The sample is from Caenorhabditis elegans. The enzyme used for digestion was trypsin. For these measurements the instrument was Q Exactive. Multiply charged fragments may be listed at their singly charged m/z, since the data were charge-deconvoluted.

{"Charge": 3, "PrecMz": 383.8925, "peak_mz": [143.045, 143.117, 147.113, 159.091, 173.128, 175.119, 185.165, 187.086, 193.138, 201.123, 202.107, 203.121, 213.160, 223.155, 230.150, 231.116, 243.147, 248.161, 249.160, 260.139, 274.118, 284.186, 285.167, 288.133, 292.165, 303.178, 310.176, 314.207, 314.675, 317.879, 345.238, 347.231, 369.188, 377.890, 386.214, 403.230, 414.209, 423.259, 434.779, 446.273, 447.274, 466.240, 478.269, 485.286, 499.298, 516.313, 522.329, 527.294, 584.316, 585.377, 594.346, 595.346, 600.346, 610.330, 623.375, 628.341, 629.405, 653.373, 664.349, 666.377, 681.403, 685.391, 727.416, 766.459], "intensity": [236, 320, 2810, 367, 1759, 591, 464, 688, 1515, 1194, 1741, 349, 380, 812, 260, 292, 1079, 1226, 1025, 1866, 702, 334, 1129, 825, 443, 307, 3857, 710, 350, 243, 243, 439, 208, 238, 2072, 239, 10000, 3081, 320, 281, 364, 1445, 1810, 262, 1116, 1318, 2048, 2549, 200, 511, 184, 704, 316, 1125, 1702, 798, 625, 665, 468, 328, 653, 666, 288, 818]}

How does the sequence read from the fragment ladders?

The precursor appears at m/z 383.8925 with charge 3+; its neutral mass is 1148.656 Da.

Take water plus a proton (19.018) as the start and read the y series from the C-terminus:
y1 147.113: +128.095 = K
y2 310.176: +163.063 = Y
y3 423.259: +113.083 = L/I
y4 522.329: +99.070 = V
y5 623.375: +101.046 = T
Spacing between the final y ion and MH+: 526.29 = an unassigned stretch

The b-ion series, read from the N-terminus, with a start of 1.007 (one proton):
b ion 285.167: +284.160 = a gap that may be Q + R (this step gives no order)
b ion 414.209: +129.042 = E
b ion 527.294: +113.085 = L/I
b ion 628.341: +101.047 = T
b ion 727.416: +99.075 = V
Taking water and the last b ion from MH+ leaves 404.24 = an unassigned stretch

That gives [284.160 Da]ELTVLYK; these steps do not settle the rest. L = Leu or Ile.

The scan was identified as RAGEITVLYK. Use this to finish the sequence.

284.160: RAG, 284.160 by calculation
The peptide's calculated mass is 1148.655 Da.

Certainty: almost certain, 99%
Peak identities:
mz,ion
147.113,y1
173.128,internal TV-CO
185.165,internal VL-CO
201.123,internal TV
213.160,internal VL
285.167,b3
292.165,y2-H2O
310.176,y2
314.207,internal ITV
314.675,b6++
377.890,precursor-H2O+++
386.214,a4
414.209,b4
423.259,y3
499.298,a5
522.329,y4
527.294,b5
600.346,a6
610.330,b6-H2O
623.375,y5
628.341,b6
727.416,b7